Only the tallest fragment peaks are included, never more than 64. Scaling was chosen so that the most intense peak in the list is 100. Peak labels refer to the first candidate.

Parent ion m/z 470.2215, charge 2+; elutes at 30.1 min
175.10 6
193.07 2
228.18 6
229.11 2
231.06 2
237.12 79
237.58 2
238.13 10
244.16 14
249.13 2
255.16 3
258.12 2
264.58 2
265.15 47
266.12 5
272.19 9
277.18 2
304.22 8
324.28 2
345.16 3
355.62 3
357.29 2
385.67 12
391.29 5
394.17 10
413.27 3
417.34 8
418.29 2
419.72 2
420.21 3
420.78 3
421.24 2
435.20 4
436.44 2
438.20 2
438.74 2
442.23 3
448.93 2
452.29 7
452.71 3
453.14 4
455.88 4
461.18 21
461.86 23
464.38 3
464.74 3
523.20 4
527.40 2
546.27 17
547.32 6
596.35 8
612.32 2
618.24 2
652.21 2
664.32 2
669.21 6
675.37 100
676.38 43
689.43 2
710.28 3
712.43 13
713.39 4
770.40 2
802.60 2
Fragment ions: y1 = 175.10; y2 = 304.22; y3 = 417.34; y4 = 546.27; y5 = 675.37; b2 = 265.15; b3 = 394.17; b4 = 523.20; a2 = 237.12; p-H2O^2 = 461.18; y3 iso1 = 418.29; y4 iso1 = 547.32; y5 iso1 = 676.38
Plausible peptides:
  TYEEIER [secure, 99%]
Modifications: none
Chemical formula: C40H62N10O16
Error: -6.5 ppm
Backbone bonds with an ion: 5 of 6
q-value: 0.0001
Protein match: Matrin-type domain-containing protein (AB1Y20_013975, A0AB34II01)
Protein positions: 354-360
Organism: Prymnesium parvum
Measured neutral mass: 938.428 Da
Order taken from the database: T1-Y2

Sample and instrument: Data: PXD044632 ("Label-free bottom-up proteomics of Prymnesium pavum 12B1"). Sample origin: Prymnesium parvum. Recorded for this sample: strain: 12B1; material: lyophilized cell pellet; extract: tryptic peptides (urea/SDS lysate). The protease here was trypsin. Spectra were acquired by CID fragmentation; the instrument was Orbitrap Fusion. Fragment masses are of low resolution, good to about 0.5 m/z.